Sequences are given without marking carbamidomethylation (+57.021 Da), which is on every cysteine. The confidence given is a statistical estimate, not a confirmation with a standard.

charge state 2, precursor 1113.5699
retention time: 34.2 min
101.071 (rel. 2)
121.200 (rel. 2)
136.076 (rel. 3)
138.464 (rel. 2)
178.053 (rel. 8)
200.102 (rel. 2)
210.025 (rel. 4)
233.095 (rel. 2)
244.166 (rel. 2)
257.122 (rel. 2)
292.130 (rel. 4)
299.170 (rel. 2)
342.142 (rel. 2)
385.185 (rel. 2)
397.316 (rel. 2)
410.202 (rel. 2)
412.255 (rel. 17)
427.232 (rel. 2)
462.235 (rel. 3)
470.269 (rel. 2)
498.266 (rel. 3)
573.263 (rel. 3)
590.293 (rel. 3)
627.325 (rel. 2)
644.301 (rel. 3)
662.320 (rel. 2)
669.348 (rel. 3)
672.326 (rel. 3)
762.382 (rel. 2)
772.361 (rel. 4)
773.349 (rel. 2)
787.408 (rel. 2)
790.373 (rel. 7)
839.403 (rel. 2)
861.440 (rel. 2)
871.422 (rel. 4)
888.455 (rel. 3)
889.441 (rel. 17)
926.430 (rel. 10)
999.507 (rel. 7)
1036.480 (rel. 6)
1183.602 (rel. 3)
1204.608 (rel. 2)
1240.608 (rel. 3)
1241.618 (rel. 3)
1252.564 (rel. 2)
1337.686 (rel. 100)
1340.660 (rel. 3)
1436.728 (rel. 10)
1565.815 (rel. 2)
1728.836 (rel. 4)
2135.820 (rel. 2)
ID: AQQGLYQ[Deamidated]VPGPSPQFQSPPAK, 98%
Mods: deamidation on Q7 | Molecular formula: C101H152N26O31 | Precursor mass error: +6.1 ppm | Bond coverage: 10 of 20 | Protein match: Breast cancer anti-estrogen resistance protein 1 (BCAR1, P56945) | Residues the ladder does not order: A1-Q2, Q3-G4, P11-S12, P13-S17, P18-K21
Peak assignments: 101.071 imm. Q, 136.076 imm. Y, 200.102 b2, 257.122 QQ internal, 299.170 QGL internal, 385.185 b4, 410.202 PSPQ internal, 412.255 y4, 427.232 QQGL internal, 462.235 QGLY internal, 470.269 a5, 498.266 b5, 644.301 b6-17, 669.348 y13^2+, 762.382 a7, 772.361 b7-18, 773.349 b7-17, 790.373 b7, 861.440 a8, 871.422 b8-18, 889.441 b8, 999.507 y9, 1183.602 y11, 1240.608 y12, 1241.618 y12 isotope, 1337.686 y13, 1436.728 y14, 1565.815 y15, 1728.836 y16

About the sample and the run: Species sampled: Homo sapiens. Experimental condition: strain: HUVEC; material: endothelial cell lysate immunoprecipitate; treatment: untreated; time: 0 min; method: nanoLC-MS/MS Q Exactive, label-free DDA. Cleavage enzyme: trypsin. Peptides were fragmented with HCD.